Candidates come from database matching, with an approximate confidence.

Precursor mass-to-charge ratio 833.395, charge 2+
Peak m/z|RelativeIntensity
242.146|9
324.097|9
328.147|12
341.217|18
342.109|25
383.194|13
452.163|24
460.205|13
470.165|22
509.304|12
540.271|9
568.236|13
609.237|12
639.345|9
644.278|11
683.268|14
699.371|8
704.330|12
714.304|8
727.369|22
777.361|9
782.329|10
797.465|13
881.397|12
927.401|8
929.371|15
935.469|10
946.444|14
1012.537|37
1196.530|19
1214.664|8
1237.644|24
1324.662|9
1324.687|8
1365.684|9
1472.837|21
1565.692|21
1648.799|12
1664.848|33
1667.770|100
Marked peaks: 342.109 y2 +C[Carbamidomethyl]Y, 470.165 y3 +Q, 929.371 y8, 1196.530 y11 +PAV, 242.146 b2 +LQ, 341.217 b3 +V, 1324.662 b13, 324.097 y2-H2O, 609.237 y5-NH3, 935.469 b9-H2O
Call: LQVEPAVDTSGVQC[Carbamidomethyl]Y
Estimated confidence: 90%
Mods: carbamidomethylation on C14
Calculated mass: 1664.7716 Da
Share of listed intensity explained: 22%
Organism: Homo sapiens
Measured neutral mass: 1664.775 Da
Cleavage: one end was not made by the enzyme

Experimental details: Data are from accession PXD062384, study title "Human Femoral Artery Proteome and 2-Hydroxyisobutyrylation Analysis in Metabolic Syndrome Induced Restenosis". Source species: Homo sapiens. Enzyme: trypsin. Note that the instrument was timsTOF Pro. The software merged each recognised isotope cluster into one peak at charge 1.